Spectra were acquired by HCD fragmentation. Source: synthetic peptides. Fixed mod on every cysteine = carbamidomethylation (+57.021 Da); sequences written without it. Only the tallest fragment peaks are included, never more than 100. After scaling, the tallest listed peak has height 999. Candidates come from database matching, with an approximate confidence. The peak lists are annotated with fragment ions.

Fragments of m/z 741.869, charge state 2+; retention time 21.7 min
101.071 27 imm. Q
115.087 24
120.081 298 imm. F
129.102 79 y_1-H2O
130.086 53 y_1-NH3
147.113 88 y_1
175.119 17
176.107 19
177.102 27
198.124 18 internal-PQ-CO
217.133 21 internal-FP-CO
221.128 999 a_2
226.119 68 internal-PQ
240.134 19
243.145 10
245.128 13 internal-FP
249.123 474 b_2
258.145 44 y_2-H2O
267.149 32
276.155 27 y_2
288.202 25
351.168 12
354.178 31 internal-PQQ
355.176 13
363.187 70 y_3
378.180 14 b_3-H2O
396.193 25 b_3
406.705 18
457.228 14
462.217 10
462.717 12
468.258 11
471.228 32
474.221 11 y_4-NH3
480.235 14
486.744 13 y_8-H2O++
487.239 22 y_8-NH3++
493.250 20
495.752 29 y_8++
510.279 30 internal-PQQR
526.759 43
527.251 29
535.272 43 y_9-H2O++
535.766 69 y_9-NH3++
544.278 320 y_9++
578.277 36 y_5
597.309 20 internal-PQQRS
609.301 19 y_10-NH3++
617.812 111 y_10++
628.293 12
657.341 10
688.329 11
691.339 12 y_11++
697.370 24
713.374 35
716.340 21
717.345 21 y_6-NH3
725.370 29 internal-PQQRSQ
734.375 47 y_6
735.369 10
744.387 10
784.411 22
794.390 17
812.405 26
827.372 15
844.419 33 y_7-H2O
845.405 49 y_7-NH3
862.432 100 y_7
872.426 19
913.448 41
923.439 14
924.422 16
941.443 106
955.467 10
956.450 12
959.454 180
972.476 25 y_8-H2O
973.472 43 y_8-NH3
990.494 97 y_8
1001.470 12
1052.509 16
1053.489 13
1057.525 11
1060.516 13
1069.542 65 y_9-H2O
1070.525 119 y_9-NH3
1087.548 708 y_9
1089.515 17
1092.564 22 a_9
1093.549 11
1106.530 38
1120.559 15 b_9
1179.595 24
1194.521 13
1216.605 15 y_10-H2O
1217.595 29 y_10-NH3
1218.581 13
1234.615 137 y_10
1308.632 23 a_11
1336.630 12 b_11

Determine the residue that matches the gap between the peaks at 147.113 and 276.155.
Gap 129.042: glutamate (E), residue mass 129.043.

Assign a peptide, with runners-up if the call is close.
TFFPQQRSQSEK (confidence 99%)

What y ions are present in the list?
y1, y2, y3, y5, y6, y7, y8, y9, y10 and y11.

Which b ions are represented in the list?
b2, b3, b9 and b11.